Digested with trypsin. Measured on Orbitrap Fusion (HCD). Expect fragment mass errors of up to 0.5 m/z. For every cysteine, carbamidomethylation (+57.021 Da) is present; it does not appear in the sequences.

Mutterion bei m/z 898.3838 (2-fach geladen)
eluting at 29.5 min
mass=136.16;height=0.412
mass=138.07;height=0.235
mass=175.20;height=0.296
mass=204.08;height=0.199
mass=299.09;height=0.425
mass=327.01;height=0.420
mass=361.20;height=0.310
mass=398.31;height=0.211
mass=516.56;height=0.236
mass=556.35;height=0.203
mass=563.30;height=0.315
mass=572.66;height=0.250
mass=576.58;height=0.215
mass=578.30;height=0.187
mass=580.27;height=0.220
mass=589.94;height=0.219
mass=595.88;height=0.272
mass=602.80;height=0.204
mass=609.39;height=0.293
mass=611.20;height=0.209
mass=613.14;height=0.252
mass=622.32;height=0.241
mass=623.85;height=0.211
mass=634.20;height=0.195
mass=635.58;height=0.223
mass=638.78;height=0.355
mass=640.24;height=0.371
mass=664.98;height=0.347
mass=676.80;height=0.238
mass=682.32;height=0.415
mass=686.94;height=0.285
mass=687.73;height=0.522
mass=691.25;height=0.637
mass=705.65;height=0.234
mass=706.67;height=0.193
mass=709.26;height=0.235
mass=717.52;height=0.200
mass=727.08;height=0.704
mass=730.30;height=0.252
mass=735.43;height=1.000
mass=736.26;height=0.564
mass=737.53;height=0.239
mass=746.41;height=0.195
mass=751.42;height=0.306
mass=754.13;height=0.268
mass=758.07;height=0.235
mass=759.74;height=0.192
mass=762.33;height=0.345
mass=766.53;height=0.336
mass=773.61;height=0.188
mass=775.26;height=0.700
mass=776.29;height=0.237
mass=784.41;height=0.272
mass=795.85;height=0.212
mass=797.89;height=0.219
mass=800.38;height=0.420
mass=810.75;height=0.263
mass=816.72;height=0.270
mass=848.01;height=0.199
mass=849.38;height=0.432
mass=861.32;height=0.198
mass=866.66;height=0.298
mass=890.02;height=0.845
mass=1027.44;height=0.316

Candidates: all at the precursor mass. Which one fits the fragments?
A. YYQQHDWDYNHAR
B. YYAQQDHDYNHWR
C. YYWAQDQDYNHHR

It is B, YYAQQDHDYNHWR. Counting the matched b and y ions gives 6 for A, 10 for B and 5 for C.

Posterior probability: 99%
Peak labels: [(175.20, "y1 +R"), (361.20, "y2 +W"), (775.26, "y5 +YNH"), (1027.44, "y7 +HD"), (735.43, "y11 2+"), (327.01, "b2 +YY"), (398.31, "b3 +A"), (299.09, "a2"), (776.29, "y5 13C")]